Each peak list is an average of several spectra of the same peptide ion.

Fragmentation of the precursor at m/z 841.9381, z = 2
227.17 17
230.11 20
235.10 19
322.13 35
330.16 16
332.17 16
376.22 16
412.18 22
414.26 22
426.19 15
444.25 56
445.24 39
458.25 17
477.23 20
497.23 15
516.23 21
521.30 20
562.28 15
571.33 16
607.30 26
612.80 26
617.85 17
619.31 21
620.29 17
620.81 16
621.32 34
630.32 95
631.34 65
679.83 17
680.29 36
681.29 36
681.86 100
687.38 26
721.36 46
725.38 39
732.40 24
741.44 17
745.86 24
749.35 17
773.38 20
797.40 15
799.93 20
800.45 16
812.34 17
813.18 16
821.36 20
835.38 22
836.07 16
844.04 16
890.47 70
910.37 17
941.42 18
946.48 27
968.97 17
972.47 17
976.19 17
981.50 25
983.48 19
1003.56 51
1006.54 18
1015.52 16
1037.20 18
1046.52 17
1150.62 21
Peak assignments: 444.25 (y4), 630.32 (y5 +W), 890.47 (y7 +FL), 1003.56 (y8 +L), 1150.62 (y9 +F), 235.10 (b2 +AY), 322.13 (b3 +S), 680.29 (b6 +PNF), 330.16 (y3-NH3), 725.38 (y6-H2O), 797.40 (y13-H2O²⁺), 521.30 (int FLFL), 619.31 (int PNFLF), 732.40 (int PNFLFL)
Sequence: AYSPNFLFLWPTAR [99%]
Chemical formula: C83H115N19O19; Calculated mass: 1681.8617 Da; Explained intensity: 31%; Bonds covered: 7 of 13; Order not fixed by the main ion series: A1-Y2, P4-N5, F8-L9, P11-R14

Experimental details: The biological source of the sample is Zea mays. MS/MS fragmentation: CID.